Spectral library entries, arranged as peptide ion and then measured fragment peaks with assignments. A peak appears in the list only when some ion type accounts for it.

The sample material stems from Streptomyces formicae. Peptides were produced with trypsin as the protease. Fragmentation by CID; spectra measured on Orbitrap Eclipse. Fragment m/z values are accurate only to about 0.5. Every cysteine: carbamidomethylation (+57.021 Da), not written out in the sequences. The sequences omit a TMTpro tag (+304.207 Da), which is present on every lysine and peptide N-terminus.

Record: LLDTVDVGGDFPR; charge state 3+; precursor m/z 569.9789
472.36  13 (b6-H2O 2+ or y9-H2O 2+)
481.31  29 (y9 2+ or b6 2+)
530.83  77 (b7 2+)
531.40  100 (b2)
534.15  16 (y4)
559.78  44 (b8 2+)
591.36  28 (y5)
648.32  93 (y6)
649.30  50 (y6 13C)
747.45  16 (y7 or b4)
862.44  26 (y8)
863.42  14 (y8 13C)
961.52  27 (y9 or b6)
Confidence: firm

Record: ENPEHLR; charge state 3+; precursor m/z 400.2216
175.15  6 (y1)
213.12  13 (y3 2+)
288.21  14 (y2)
317.17  16 (y5-H2O 2+)
326.15  99 (y5 2+)
383.20  25 (y6 2+)
387.70  3 (b4 2+)
394.54  13 (p-H2O 3+)
425.26  78 (y3)
426.25  13 (y3 13C)
434.26  35 (b1)
456.16  14 (b5 2+)
512.72  4 (b6 2+)
520.31  4 (a2)
531.25  15 (b2-NH3)
548.27  100 (b2)
549.24  46 (b2 13C)
554.33  12 (y4)
651.37  12 (y5)
774.41  6 (b4)
Confidence: firm

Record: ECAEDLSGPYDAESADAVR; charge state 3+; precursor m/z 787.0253
460.28  38 (y4)
511.77  40 (b6 2+)
531.30  26 (y5)
555.31  36 (b7 2+)
597.26  69 (y11 2+)
618.33  56 (y6)
625.79  75 (y12 2+)
665.26  19 (b3)
669.34  42 (y13 2+)
747.39  41 (y7)
818.41  26 (y8)
871.35  23 (b13 2+)
909.37  50 (b5)
914.91  20 (b14 2+)
933.42  28 (y9)
941.42  26 (b15-H2O 2+)
1022.49  55 (b6)
1023.48  18 (b6 13C)
1043.41  31 (b17 2+)
1093.01  100 (b18 2+)
1109.50  76 (b7)
1110.50  25 (b7 13C)
1166.50  57 (b8)
1193.57  54 (y11)
1250.57  44 (y12)
1337.62  22 (y13)
Confidence: firm